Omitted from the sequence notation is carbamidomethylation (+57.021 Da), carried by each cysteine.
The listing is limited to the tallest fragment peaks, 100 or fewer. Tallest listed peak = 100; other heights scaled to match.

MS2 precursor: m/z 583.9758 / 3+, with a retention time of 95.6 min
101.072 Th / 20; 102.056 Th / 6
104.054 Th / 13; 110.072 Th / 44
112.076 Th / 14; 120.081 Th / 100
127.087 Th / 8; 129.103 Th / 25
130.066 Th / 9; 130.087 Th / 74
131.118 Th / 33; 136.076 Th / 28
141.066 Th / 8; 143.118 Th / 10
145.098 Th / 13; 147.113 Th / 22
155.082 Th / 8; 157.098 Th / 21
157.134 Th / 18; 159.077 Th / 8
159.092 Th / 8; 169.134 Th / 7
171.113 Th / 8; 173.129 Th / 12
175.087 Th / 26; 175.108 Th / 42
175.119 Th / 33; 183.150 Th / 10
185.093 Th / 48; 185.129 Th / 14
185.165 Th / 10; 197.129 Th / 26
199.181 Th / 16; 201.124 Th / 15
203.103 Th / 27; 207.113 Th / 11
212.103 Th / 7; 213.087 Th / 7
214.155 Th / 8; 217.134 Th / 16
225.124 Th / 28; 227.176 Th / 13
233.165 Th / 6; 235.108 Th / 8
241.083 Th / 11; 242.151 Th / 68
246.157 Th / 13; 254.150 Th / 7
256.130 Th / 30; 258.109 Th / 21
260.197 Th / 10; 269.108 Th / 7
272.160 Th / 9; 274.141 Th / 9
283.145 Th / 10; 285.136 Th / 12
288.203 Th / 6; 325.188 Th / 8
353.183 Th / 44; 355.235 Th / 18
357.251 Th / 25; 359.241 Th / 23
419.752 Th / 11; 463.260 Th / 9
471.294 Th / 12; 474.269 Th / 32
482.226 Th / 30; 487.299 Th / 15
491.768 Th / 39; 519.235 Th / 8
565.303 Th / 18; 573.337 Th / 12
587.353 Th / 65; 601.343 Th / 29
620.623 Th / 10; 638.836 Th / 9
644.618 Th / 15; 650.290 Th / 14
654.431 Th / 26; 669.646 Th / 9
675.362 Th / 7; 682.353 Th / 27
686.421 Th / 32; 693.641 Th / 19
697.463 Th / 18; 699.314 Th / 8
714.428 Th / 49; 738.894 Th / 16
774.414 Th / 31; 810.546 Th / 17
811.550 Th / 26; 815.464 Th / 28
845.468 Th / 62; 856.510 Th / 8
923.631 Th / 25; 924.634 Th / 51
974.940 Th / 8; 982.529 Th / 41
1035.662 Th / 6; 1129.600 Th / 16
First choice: TTALSFFHMLNGAALR
Assignment confidence: 99%
Runners-up: -
Molecular formula: C79H124N22O21S | Mass error: +1.3 ppm | Share of listed intensity explained: 36% | Bonds covered: 13 of 15 | Measured neutral mass: 1748.906 Da | Stretches of unproven order: G12-A13
Assigned peaks:
104.05,imm(M)
110.07,imm(H)
120.08,imm(F)
175.11,a(2)
175.12,y(1)
185.09,b(2)-H2O
203.10,b(2)
254.15,internal ALS-H2O
256.13,b(3)-H2O
272.16,internal ALS
274.14,b(3)
288.20,y(2)
359.24,y(3)
487.30,y(5)
491.77,y(9)++
519.24,internal SFFH
565.30,y(10)++
601.34,y(6)
638.84,y(11)++
682.35,y(12)++
714.43,y(7)
738.89,y(13)++
774.41,y(14)++
845.47,y(8)
982.53,y(9)
1129.60,y(10)

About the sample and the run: Derived from Homo sapiens. Recorded for this sample: material: bladder tissue; method: LC-MS/MS, Q Exactive HF. The experiment used HCD for fragmentation.